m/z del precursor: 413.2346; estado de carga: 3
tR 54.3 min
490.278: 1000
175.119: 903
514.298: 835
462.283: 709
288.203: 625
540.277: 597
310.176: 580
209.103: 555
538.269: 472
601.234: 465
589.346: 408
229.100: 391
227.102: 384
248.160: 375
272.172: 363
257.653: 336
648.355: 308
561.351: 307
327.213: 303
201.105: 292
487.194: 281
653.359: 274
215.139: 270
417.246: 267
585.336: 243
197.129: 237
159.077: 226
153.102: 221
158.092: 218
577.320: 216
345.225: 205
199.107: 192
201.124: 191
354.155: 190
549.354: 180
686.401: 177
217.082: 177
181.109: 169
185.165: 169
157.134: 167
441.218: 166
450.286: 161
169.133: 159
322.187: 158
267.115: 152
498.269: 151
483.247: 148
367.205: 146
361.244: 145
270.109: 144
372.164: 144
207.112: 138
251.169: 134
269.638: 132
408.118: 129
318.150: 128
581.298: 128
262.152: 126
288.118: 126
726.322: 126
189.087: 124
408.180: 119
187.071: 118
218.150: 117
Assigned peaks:
175.119 → y1
514.298 → y4
288.203 → y2
540.277 → b6
257.653 → y4++
653.359 → b7
417.246 → y3
585.336 → y5
158.092 → y1-NH3
Sequence: KGAPEGLAPEIR, probability 0.99
Molecular formula: C54H92N16O17; Error: -0.5 ppm; Matched intensity: 24%; Backbone bonds with an ion: 6 of 11; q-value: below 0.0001; Species: Ruegeria pomeroyi
Probably co-isolated: HAYDNVPMYK [z=3] - b2 209.103, y2 310.176, b3 372.164, y3 441.218, b4 487.194, y4 538.269, b5 601.234

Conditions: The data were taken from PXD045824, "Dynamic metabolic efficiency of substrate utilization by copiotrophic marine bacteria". The study covers Alteromonas macleodii and Ruegeria pomeroyi DSS-3. The sample: strain: DSS-3; material: cells; medium: glucose + acetate. Digested with trypsin. Analysis was carried out on Orbitrap Fusion.